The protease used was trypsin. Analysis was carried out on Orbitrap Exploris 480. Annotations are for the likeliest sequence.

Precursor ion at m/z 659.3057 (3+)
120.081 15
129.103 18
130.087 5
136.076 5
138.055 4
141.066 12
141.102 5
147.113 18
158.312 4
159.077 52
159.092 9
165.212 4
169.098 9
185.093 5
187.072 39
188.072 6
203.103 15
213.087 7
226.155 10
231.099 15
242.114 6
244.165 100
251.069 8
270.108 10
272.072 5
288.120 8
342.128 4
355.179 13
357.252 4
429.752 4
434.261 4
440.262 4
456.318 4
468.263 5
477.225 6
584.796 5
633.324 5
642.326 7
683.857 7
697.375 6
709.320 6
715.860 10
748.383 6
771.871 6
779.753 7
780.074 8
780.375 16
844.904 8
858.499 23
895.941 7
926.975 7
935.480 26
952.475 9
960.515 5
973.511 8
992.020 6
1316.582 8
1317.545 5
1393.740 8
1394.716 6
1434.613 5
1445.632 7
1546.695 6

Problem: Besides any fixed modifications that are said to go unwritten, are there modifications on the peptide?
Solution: Yes. What should be reported: oxidation on M8.

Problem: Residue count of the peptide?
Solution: A total of 17 residues.

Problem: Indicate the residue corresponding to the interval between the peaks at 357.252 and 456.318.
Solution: The distance between the peaks is 99.066, which fits the residue mass of valine (V), 99.068.

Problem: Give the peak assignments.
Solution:
- 147.113: y1
- 244.165: y2
- 357.252: y3
- 456.318: y4
- 952.475: y8
- 642.326: y11^2
- 715.860: y12^2
- 780.375: y13^2
- 844.904: y14^2
- 187.072: b2
- 288.120: b3
- 129.103: y1-18
- 130.087: y1-17
- 226.155: y2-18
- 633.324: y11-18^2
- 683.857: y12-64^2
- 748.383: y13-64^2
- 771.871: y13-17^2
- 270.108: b3-18
- 159.077: a2
- 203.103: TE-28 internal
- 213.087: TE-18 internal
- 231.099: TE internal
- 120.081: F immonium

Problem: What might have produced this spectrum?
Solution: DATEEFAM[+15.9949]LHDDEVIPK (near certain, 99%)